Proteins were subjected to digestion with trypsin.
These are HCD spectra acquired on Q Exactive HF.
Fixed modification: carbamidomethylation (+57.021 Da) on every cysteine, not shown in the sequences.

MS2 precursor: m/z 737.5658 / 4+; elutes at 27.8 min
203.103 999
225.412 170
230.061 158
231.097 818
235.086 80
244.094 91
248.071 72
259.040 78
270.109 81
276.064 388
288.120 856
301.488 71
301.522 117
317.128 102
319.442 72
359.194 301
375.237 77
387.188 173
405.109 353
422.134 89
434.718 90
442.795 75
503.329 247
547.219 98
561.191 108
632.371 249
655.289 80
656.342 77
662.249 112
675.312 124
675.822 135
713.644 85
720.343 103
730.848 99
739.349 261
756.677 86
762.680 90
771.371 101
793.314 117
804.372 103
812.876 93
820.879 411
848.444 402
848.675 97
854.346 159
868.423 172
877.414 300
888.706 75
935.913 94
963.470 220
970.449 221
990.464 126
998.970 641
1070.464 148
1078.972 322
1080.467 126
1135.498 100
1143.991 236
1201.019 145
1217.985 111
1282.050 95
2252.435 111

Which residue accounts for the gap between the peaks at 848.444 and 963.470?
They sit 115.026 apart, and that matches aspartate (D) (residue mass 115.027).

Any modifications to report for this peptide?
No.

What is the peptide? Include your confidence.
TEGVCDECGGELYQRDDDSEETVRK (prob. 0.99)

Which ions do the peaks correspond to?
203.10 a2
231.10 b2
244.09 GGE internal
248.07 CD-CO internal
270.11 b3-H2O
276.06 CD internal
288.12 b3
317.13 GVC internal
359.19 a4
387.19 b4
405.11 CDE internal
503.33 y4
547.22 b5
632.37 y5
662.25 b6
675.31 y11^2+
730.85 y12-NH3^2+
739.35 y12^2+
762.68 y19^3+
820.88 y13^2+
848.44 y7
854.35 y21^3+
868.42 y14-H2O^2+
877.41 y14^2+
963.47 y8
970.45 y16^2+
990.46 y17-NH3^2+
998.97 y17^2+
1070.46 y18-NH3^2+
1078.97 y18^2+
1201.02 y20^2+

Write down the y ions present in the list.
y4, y5, y7, y8, y11, y12, y13, y14, y16, y17, y18, y19, y20 and y21.

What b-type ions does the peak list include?
b2, b3, b4, b5 and b6.

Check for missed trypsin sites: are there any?
Yes: after R15 and R24 (2 in all).

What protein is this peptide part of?
Adenylate kinase (adk, A0ABY6IA72), residues 147 to 171.